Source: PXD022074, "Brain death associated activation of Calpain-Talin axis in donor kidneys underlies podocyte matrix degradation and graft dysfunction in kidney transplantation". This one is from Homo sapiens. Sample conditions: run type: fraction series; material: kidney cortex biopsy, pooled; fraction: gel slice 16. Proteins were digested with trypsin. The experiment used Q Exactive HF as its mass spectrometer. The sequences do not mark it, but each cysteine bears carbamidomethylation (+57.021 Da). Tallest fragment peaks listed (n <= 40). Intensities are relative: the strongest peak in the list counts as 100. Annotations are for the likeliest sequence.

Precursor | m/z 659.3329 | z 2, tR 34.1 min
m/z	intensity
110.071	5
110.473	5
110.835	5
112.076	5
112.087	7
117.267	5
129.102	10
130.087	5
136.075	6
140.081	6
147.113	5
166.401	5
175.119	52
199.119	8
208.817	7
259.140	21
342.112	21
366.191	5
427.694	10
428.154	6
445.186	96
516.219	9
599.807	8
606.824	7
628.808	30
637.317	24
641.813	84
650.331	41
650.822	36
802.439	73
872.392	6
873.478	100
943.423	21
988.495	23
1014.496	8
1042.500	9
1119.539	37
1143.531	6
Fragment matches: {"873.48": "y9", "445.19": "b3", "802.44": "y8", "175.12": "y1", "650.33": "prec-H2O 2+", "1119.54": "y11", "650.82": "prec-NH3 2+", "988.50": "y10", "943.42": "b9", "259.14": "y2-NH3", "427.69": "b8-H2O 2+", "1042.50": "b10", "516.22": "b4", "1014.50": "a10", "199.12": "b1", "112.09": "immonium R-NH3", "428.15": "b3-NH3", "1143.53": "b11", "872.39": "b8"}
Rank 1: (+42.01)-RMDAPTSAAVTR
ID confidence: highly likely
Chemical formula: C53H92N18O19S
Theoretical neutral mass: 1316.6507 Da
Precursor mass error: +0.4 ppm
Cleavages seen: 8 of 11
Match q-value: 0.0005
Observed mass: 1316.651 Da
Stretches of unproven order: P5-A8